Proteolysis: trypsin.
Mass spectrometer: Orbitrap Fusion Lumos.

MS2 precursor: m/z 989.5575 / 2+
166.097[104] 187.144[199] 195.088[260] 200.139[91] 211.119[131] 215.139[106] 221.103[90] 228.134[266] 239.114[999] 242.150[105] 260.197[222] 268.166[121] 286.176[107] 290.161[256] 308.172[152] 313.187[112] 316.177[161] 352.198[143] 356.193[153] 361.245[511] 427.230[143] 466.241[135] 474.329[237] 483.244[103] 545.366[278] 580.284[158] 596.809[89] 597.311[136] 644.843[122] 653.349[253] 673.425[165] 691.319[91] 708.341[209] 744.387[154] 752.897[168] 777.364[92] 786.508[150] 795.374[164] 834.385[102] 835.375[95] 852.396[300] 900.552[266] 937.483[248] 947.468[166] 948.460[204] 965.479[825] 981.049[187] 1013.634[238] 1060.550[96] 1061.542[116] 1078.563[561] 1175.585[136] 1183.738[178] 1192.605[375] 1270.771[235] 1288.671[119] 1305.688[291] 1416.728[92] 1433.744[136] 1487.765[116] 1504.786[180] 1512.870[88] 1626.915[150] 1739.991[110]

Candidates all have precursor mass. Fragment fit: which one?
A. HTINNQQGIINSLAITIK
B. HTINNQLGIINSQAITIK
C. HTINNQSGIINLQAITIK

Chosen: C (HTINNQSGIINLQAITIK).

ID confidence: very strong
Assignments:
mz,ion
187.144,internal TI-CO
200.139,internal IN-CO
211.119,a2
215.139,internal TI
221.103,b2-H2O
228.134,internal IN
239.114,b2
242.150,internal LQ
260.197,y2
268.166,internal AIT-H2O
286.176,internal AIT
313.187,internal LQA
352.198,b3
356.193,internal NLQ
361.245,y3
427.230,internal NLQA
466.241,b4
474.329,y4
483.244,b9 2+
545.366,y5
580.284,b5
596.809,b11 2+
653.349,b12 2+
673.425,y6
691.319,b6-NH3
708.341,b6
744.387,b14-NH3 2+
752.897,b14 2+
777.364,b7-H2O
786.508,y7
795.374,b7
834.385,b8-H2O
835.375,b8-NH3
852.396,b8
900.552,y8
937.483,a9
947.468,b9-H2O
948.460,b9-NH3
965.479,b9
981.049,precursor-NH3 2+
1013.634,y9
1060.550,b10-H2O
1061.542,b10-NH3
1078.563,b10
1175.585,b11-NH3
1183.738,y11
1192.605,b11
1270.771,y12
1288.671,b12-NH3
1305.688,b12
1416.728,b13-NH3
1433.744,b13
1487.765,b14-NH3
1504.786,b14
1512.870,y14
1626.915,y15
1739.991,y16